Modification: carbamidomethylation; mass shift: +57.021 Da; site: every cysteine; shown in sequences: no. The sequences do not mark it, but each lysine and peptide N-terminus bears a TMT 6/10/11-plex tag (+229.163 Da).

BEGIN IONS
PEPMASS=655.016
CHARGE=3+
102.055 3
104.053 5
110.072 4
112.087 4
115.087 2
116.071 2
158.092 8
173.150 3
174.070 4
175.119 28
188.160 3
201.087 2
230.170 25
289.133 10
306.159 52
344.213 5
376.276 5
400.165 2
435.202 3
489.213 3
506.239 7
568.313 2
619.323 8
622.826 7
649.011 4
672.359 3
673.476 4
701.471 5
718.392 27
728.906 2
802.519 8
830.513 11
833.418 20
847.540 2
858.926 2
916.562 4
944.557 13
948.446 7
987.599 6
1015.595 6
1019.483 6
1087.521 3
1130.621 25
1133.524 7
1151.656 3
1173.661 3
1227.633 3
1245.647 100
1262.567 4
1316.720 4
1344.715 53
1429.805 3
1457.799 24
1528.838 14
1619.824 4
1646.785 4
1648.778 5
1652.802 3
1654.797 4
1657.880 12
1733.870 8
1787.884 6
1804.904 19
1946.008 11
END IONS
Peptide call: NKENADDVIAEMR (very strong)
Chemical formula: C76[13C]8H141N21[15N]2O28S
Calculated mass: 1962.0246 Da
Cleavages seen: 12 of 12
Residues the ladder does not order: none
Peak identities: imm(E) at 102.06, imm(M) at 104.05, imm(R-NH3) at 112.09, y1-NH3 at 158.09, y1 at 175.12, int AE at 201.09, tag ion at 230.17, y2-NH3 at 289.13, y2 at 306.16, b1 at 344.21, y3 at 435.20, y4-NH3 at 489.21, y4 at 506.24, y5 at 619.32, precursor-H2O 3+ at 649.01, a2 at 673.48, b2 at 701.47, y6 at 718.39, a3 at 802.52, b3 at 830.51, y7 at 833.42, a4 at 916.56, b4 at 944.56, y8 at 948.45, a5 at 987.60, b5 at 1015.60, y9 at 1019.48, b6 at 1130.62, y10 at 1133.52, b7-H2O at 1227.63, b7 at 1245.65, y11 at 1262.57, a8 at 1316.72, b8 at 1344.72, a9 at 1429.81, b9 at 1457.80, b10 at 1528.84, y12 at 1619.82, b11 at 1657.88

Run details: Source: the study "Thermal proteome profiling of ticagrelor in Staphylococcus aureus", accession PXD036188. Organism of origin: Staphylococcus aureus. Digested with trypsin. The mass spectrometer was Q Exactive.